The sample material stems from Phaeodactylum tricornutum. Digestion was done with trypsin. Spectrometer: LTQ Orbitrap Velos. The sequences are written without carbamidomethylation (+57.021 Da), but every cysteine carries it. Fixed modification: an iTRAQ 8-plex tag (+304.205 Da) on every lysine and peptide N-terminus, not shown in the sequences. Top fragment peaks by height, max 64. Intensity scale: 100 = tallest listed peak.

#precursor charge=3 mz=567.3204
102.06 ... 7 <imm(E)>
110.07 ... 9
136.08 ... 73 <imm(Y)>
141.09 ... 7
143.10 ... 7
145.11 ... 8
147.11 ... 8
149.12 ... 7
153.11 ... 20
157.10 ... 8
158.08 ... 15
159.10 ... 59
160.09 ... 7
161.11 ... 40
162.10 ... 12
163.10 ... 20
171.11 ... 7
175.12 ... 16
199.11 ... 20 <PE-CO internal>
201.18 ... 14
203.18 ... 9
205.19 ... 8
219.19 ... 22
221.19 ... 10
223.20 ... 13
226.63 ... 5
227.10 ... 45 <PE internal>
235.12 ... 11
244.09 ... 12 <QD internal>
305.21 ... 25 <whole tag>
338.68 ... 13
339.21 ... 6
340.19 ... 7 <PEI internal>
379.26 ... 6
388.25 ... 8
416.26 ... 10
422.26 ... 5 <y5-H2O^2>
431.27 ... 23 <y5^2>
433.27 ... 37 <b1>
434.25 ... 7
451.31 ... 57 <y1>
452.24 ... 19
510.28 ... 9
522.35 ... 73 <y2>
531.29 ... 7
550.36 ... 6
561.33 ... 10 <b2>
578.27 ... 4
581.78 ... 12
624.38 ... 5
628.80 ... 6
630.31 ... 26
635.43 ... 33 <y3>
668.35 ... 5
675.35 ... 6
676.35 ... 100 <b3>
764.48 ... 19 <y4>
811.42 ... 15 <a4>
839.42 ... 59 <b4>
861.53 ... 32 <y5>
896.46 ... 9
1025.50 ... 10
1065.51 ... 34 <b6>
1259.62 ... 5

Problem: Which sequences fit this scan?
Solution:
1. QQDYPEIAK (confidence 0.99)